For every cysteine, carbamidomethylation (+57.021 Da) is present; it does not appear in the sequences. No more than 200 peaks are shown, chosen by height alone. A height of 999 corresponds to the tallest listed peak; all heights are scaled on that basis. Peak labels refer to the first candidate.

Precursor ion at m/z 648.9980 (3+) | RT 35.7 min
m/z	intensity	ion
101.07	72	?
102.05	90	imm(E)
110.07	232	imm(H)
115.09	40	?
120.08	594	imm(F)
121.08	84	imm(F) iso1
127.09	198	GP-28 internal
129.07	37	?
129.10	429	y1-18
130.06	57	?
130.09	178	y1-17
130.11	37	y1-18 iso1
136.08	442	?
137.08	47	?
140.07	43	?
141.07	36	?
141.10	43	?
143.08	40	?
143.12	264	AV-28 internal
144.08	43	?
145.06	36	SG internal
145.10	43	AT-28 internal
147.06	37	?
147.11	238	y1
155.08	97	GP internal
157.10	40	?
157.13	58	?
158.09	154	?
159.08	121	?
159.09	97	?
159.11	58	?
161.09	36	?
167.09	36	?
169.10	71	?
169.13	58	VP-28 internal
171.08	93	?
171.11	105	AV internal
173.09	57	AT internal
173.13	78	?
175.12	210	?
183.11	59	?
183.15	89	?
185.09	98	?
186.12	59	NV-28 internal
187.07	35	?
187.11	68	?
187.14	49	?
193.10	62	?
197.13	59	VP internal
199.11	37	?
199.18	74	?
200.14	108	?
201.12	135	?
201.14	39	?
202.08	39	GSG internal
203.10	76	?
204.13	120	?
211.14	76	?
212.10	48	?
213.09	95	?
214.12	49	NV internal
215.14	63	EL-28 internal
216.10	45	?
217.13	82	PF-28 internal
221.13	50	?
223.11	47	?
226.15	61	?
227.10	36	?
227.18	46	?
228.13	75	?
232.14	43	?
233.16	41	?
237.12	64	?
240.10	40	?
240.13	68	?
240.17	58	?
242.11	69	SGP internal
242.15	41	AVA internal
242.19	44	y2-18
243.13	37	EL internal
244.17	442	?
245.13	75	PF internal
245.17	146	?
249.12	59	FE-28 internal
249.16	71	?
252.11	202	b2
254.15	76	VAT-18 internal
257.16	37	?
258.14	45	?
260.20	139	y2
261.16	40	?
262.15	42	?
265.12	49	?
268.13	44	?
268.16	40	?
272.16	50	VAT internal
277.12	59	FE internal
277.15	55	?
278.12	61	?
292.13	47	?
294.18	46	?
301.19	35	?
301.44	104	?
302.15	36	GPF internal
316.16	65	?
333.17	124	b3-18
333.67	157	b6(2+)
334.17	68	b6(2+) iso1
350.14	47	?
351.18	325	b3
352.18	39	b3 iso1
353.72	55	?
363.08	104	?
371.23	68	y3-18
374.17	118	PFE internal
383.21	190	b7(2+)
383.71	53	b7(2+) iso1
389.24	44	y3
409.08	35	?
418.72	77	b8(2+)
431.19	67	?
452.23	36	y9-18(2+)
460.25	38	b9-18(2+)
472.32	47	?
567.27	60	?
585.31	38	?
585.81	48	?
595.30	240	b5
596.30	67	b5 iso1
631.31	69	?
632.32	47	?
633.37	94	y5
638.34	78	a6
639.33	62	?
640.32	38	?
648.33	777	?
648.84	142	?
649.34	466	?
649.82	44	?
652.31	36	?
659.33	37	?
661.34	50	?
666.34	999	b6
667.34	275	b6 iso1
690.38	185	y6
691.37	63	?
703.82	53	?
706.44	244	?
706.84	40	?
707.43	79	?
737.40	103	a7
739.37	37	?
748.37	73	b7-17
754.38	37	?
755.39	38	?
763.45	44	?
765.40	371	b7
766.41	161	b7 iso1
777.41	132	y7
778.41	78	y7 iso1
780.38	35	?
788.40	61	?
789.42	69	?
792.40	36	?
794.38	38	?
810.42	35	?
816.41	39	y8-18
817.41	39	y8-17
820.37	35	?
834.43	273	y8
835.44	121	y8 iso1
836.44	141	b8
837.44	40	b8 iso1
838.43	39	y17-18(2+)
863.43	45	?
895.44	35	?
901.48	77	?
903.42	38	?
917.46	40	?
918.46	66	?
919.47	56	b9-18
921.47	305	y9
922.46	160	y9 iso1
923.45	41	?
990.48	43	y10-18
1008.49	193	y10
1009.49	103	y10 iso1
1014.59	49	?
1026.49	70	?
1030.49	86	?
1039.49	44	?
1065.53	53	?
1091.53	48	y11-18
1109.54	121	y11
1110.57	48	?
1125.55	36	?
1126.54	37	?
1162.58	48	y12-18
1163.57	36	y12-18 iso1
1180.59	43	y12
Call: HNVPFAVATSSGSGPFELK
Estimated probability: 99%
Mods: none | Chemical formula: C88H133N23O27 | Intensity explained: 52% | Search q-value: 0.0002 | Source protein: Pseudouridine 5'-phosphatase (PUDP, F6Q1R8) | Location: 108-126 | Protein's organism: Equus caballus | Observed mass: 1943.972 Da | Order not shown by the fragments: H1-N2, P4-F5, P15-F16

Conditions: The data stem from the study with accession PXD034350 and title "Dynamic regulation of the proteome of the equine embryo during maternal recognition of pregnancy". Taxonomy: Equus caballus. Sample details: material: embryo (conceptus). Proteins were subjected to digestion with trypsin. Fragmentation by HCD; spectra measured on Q Exactive HF.